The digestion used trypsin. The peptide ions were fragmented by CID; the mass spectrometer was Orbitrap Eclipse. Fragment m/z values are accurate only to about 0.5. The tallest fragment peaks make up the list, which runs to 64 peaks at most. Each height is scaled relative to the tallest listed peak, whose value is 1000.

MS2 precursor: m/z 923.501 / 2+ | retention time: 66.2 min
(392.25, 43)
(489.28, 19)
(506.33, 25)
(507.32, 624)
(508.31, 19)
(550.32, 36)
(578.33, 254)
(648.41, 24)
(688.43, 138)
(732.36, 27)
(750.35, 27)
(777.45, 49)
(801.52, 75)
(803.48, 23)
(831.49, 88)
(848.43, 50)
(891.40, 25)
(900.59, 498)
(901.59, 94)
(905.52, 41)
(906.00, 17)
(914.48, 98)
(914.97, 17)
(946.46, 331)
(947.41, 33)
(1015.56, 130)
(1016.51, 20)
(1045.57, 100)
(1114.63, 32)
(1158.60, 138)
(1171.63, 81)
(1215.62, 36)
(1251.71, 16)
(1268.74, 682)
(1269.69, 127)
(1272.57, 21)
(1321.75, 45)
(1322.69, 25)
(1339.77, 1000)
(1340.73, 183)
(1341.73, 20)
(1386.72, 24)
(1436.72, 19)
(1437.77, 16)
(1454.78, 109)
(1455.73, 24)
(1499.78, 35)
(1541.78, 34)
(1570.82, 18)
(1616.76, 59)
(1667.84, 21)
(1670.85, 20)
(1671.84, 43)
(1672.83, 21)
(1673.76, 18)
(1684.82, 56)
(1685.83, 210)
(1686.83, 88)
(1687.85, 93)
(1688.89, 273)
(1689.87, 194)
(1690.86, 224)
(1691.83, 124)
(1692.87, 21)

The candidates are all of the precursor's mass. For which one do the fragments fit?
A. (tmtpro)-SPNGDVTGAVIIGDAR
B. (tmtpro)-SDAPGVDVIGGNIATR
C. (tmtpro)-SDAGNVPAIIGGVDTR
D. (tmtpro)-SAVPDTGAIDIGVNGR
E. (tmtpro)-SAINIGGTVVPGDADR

Select B ((tmtpro)-SDAPGVDVIGGNIATR).

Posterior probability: 99%
Fragment ions:
1339.77,y14
1268.74,y13
507.32,b2
900.59,y9
946.46,b7
578.33,b3
1340.73,y14 M+1
688.43,y7
1158.60,b9
1015.56,y10
1269.69,y13 M+1
1454.78,y15
1045.57,b8
914.48,prec-18^2+
901.59,y9 M+1
831.49,b6
1171.63,y12
801.52,y8
1321.75,y14-18
1671.84,b15
392.25,b1
550.32,a3
1215.62,b10
1499.78,b13
947.41,b7 M+1
1114.63,y11
732.36,b5
1386.72,b12
1455.73,y15 M+1
803.48,a6
1272.57,b11
1672.83,b15 M+1
1016.51,y10 M+1
508.31,b2 M+1
1436.72,y15-18
489.28,b2-18
1570.82,b14
1251.71,y13-17